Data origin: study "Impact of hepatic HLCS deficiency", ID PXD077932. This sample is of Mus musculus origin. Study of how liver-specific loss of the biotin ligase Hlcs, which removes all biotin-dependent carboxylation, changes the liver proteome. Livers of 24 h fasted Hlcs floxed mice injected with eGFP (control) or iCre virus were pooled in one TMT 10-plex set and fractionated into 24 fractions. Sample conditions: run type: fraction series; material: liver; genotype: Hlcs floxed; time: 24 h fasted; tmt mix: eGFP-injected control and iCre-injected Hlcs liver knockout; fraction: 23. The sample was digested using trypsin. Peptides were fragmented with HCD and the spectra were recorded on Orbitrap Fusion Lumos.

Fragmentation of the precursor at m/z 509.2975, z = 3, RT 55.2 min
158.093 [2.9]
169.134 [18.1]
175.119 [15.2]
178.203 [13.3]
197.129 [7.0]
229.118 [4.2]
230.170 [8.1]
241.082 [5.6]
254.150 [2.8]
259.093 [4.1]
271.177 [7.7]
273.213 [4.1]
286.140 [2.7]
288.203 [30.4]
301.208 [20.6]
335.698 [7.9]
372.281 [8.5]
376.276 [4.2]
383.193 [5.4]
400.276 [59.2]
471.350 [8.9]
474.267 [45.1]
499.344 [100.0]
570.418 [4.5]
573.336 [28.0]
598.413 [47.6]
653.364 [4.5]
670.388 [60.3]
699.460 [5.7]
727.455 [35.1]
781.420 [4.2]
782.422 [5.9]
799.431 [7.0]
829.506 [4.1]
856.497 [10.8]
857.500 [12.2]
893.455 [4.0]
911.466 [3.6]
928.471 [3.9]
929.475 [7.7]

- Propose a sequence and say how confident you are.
  [TMT6plex]-AVVVEEPVGELR (0.99)

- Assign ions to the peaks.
  y1 = 175.119; y2 = 288.203; y4 = 474.267; y5 = 573.336; y6 = 670.388; y6²⁺ = 335.698; y7 = 799.431; y8 = 928.471; b1 = 301.208; b2 = 400.276; b3 = 499.344; b4 = 598.413; b5 = 727.455; b6 = 856.497; y1-NH3 = 158.093; y2-NH3 = 271.177; y6-NH3 = 653.364; y7-H2O = 781.420; a1 = 273.213; a2 = 372.281; a3 = 471.350; a4 = 570.418; a5 = 699.460; PV-CO internal = 169.134; PV internal = 197.129; VE internal = 229.118; EE-H2O internal = 241.082; PVG internal = 254.150; EE internal = 259.093; VGE internal = 286.140; EPVG internal = 383.193; intact tag = 230.170

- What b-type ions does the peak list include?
  b1, b2, b3, b4, b5 and b6.

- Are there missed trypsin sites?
  Count: 0.